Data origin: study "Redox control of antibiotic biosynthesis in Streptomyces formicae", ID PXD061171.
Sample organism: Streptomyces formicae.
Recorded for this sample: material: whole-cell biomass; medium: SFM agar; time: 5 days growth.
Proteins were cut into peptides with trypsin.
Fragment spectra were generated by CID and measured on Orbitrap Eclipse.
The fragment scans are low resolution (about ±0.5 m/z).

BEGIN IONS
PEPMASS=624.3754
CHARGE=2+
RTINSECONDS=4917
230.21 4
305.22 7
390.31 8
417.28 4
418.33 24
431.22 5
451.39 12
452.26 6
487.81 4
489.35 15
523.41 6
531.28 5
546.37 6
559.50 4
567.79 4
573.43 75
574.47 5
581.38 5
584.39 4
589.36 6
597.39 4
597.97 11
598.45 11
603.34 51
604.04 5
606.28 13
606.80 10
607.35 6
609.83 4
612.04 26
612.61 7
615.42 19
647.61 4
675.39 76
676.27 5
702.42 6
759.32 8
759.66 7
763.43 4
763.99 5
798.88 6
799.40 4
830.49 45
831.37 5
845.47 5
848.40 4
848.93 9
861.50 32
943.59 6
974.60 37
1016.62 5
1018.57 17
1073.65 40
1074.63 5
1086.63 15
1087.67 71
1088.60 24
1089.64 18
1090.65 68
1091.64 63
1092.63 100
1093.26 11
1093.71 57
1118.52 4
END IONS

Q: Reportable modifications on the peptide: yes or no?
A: Yes. Present: a TMTpro tag on the N-terminus.

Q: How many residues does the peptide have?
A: Peptide length = 8 residues.

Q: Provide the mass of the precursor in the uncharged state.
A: It is 1246.736 Da, since (m/z − 1.00728) × 2 gives that value.

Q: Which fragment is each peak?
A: y4 (573.43), y5 (702.42), y7 (830.49), b1 (418.33), b2 (489.35), b3 (546.37), b4 (675.39), b5 (861.50), b6 (974.60), b7 (1073.65), a1 (390.31), precursor-H2O++ (615.42), y4 isotope (574.47), b4 isotope (676.27), y7 isotope (831.37), b7 isotope (1074.63)

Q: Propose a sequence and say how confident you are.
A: (tmtpro)-LAGEWLVR - 99%